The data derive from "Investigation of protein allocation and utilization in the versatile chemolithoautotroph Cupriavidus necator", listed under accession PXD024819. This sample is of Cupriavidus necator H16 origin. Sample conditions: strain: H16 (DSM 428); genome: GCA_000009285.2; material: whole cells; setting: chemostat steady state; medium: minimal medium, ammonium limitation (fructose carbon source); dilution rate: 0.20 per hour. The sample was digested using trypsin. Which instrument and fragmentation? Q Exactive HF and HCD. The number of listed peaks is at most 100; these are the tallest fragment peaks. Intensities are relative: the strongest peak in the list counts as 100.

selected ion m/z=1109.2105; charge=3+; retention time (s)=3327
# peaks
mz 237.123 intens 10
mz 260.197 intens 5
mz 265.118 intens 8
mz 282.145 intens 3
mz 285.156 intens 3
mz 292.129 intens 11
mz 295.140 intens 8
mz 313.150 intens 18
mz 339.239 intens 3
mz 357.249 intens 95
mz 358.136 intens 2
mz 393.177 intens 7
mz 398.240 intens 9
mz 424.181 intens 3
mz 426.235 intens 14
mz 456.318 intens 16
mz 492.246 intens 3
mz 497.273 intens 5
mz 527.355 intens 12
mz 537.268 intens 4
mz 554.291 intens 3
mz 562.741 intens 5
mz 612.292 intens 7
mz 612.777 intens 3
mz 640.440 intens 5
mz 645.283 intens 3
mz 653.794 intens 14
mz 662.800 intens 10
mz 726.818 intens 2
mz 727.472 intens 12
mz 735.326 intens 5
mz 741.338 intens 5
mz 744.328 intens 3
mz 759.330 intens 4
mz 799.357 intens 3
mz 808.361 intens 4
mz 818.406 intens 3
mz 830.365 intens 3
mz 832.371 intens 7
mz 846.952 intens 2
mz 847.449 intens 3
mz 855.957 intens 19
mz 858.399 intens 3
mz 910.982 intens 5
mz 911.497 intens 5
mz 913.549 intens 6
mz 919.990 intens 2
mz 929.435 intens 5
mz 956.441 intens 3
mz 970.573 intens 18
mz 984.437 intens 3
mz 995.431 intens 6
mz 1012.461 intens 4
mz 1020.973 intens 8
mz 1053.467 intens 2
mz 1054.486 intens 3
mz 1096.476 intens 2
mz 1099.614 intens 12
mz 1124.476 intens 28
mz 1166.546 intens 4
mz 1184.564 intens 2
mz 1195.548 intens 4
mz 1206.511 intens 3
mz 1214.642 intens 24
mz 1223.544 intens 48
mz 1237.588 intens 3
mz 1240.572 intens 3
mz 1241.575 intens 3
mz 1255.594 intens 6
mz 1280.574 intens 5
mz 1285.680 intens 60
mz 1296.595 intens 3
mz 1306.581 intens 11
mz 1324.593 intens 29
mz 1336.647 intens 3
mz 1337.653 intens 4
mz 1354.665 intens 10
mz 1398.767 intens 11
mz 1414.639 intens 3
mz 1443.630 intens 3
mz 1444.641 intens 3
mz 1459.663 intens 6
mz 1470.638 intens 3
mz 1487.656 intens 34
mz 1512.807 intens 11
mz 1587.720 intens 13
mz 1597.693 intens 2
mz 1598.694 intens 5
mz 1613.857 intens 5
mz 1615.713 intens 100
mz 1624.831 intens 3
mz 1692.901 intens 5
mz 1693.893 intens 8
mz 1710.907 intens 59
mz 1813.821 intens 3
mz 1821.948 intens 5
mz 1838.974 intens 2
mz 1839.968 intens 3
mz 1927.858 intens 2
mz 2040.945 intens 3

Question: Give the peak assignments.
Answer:
260.197 → y2 +LK
357.249 → y3 +P
456.318 → y4 +V
527.355 → y5 +A
640.440 → y6 +I
727.472 → y7 +S
913.549 → y8 +W
970.573 → y9 +G
1099.614 → y10 +E
1214.642 → y11 +D
1285.680 → y12 +A
1398.767 → y13 +I
1512.807 → y14 +N
1613.857 → y15 +T
1710.907 → y16 +P
855.957 → y16(2+)
1838.974 → y17 +Q
919.990 → y17(2+)
832.371 → b7
995.431 → b8 +Y
1124.476 → b9 +E
562.741 → b9(2+)
1223.544 → b10 +V
1324.593 → b11 +T
662.800 → b11(2+)
1487.656 → b12 +Y
744.328 → b12(2+)
1615.713 → b13 +Q
808.361 → b13(2+)
1813.821 → b15 +PT
1927.858 → b16 +N
2040.945 → b17 +I
1020.973 → b17(2+)
339.239 → y3-H2O
1692.901 → y16-H2O
1693.893 → y16-NH3
846.952 → y16-H2O(2+)
847.449 → y16-NH3(2+)
1821.948 → y17-NH3
910.982 → y17-H2O(2+)
358.136 → b4-H2O
1206.511 → b10-NH3
1306.581 → b11-H2O
653.794 → b11-H2O(2+)
1470.638 → b12-NH3
735.326 → b12-H2O(2+)
1597.693 → b13-H2O
1598.694 → b13-NH3
799.357 → b13-H2O(2+)
1012.461 → b17-NH3(2+)
1096.476 → a9
1195.548 → a10
1296.595 → a11
1459.663 → a12
1587.720 → a13
237.123 → internal TY-CO
265.118 → internal TY
292.129 → internal YQ
295.140 → internal PTN-H2O
313.150 → internal PTN
393.177 → internal TYQ
426.235 → internal PTNI
492.246 → internal VTYQ
497.273 → internal PTNIA
1839.968 → y17 13C

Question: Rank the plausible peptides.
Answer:
* NSSSWNRYEVTYQPTNIADEGWSIAVPLK: firm

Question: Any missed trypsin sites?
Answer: Yes: after R7 (1 in all).